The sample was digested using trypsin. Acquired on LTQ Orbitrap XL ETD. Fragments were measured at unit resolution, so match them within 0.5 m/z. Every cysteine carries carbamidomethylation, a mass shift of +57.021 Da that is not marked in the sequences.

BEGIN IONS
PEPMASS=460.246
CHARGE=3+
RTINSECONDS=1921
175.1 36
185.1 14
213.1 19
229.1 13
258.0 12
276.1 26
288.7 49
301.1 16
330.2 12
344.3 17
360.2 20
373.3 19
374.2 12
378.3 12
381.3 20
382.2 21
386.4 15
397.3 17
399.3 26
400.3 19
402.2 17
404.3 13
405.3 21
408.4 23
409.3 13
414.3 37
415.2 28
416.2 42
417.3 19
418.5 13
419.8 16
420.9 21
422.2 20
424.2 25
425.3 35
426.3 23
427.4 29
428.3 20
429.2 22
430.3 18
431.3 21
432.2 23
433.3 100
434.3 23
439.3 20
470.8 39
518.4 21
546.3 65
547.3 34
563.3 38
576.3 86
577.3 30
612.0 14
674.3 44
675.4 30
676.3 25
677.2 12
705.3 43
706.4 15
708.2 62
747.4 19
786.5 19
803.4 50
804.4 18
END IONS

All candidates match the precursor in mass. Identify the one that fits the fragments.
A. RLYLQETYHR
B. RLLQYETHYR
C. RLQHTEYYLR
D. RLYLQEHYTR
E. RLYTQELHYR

D

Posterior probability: 99%
Assignments:
ion	m/z
y1+	175.1
y2+	276.1
y4++	288.7
a3+	405.3
b3-NH3+	416.2
b3+	433.3
b3+ M+1	434.3
y3+	439.3
b7++	470.8
b4+	546.3
y4+	576.3
y4+ M+1	577.3
y9++	612.0
b5+	674.3
y5+	705.3
y5+ M+1	706.4
b6+	803.4
b6+ M+1	804.4